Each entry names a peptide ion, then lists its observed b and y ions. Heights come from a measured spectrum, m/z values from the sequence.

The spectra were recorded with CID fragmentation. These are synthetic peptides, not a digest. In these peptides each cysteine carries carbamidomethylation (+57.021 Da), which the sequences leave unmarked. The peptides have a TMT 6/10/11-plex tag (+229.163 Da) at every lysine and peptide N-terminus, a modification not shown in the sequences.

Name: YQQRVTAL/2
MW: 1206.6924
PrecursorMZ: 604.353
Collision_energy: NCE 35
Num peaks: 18
203.1390 40 y2
280.1818 10 y5(2+)
304.1867 20 y3
393.2336 290 b1
403.2551 519 y4
408.2403 100 y7(2+)
452.7637 90 b5(2+)
503.2876 500 b6(2+)
521.2921 529 b2
538.8062 999 b7(2+)
559.3562 150 y5
649.3507 230 b3
687.4148 110 y6
805.4518 30 b4
815.4734 330 y7
904.5202 30 b5
1005.5679 30 b6
1076.6050 10 b7

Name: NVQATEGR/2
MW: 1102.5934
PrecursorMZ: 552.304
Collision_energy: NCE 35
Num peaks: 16
175.1190 50 y1
231.6190 30 y4(2+)
232.1404 649 y2
331.1668 40 y6(2+)
344.2131 290 b1
361.1830 50 y3
443.2816 240 b2
462.2307 90 y4
533.2678 120 y5
571.3401 300 b3
642.3773 310 b4
661.3264 220 y6
743.4249 300 b5
760.3948 310 y7
872.4675 999 b6
929.4890 210 b7

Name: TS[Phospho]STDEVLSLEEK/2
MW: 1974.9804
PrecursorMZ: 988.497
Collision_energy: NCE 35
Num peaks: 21
331.2179 20 b1
376.2757 100 y1
498.2162 30 b2
505.3183 80 y2
588.3397 10 y8(2+)
634.3609 70 y3
686.2960 20 b4
747.4450 60 y4
801.3229 180 b5
834.4770 190 y5
930.3655 999 b6
947.5611 170 y6
1029.4340 60 b7
1046.6295 90 y7
1142.5179 70 b8
1175.6721 260 y8
1290.6990 40 y9
1391.7467 50 y10
1471.6766 20 b11
1478.7787 110 y11
1600.7192 30 b12

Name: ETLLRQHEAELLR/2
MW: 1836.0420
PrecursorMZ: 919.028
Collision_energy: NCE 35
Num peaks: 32
288.2030 20 y2
359.2128 100 b1
401.2871 220 y3
460.2605 70 b2
485.7978 20 b6(2+)
530.3297 30 y4
554.3273 90 b7(2+)
573.3445 110 b3
601.3668 519 y5
618.8485 150 b8(2+)
632.8597 30 y10(2+)
654.3671 140 b9(2+)
686.4286 170 b4
689.4017 60 y11(2+)
718.8884 480 b10(2+)
730.4094 110 y6
739.9255 999 y12(2+)
775.4304 639 b11(2+)
831.9725 829 b12(2+)
842.5297 220 b5
867.4683 260 y7
970.5883 60 b6
995.5269 210 y8
1107.6472 170 b7
1151.6279 40 y9
1236.6898 450 b8
1264.7120 20 y10
1307.7269 50 b9
1436.7695 230 b10
1478.8438 40 y12
1549.8535 50 b11
1662.9376 310 b12

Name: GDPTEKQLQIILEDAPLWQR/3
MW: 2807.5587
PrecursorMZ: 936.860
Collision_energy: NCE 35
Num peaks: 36
287.1917 10 b1
402.2186 320 b2
489.2568 20 y3
543.8134 30 b6(2+)
600.3190 10 b4
602.3409 10 y4
607.8427 100 b7(2+)
664.3847 110 b8(2+)
699.3937 170 y5
728.4140 460 b9(2+)
729.3616 70 b5
770.4308 729 y6
784.9561 480 b10(2+)
841.4981 440 b11(2+)
861.9805 20 y14(2+)
885.4577 150 y7
898.0401 230 b12(2+)
962.5614 140 b13(2+)
1014.5003 140 y8
1020.0749 999 b14(2+)
1040.6095 60 y15(2+)
1055.5934 230 b15(2+)
1086.6195 30 b6
1104.1199 20 b16(2+)
1105.1307 30 y16(2+)
1127.5844 200 y9
1160.6619 70 b17(2+)
1204.1809 909 y18(2+)
1214.6781 20 b7
1240.6685 180 y10
1253.7015 30 b18(2+)
1317.7308 40 b19(2+)
1327.7622 120 b8
1353.7526 120 y11
1481.8110 60 y12
1594.8951 20 y13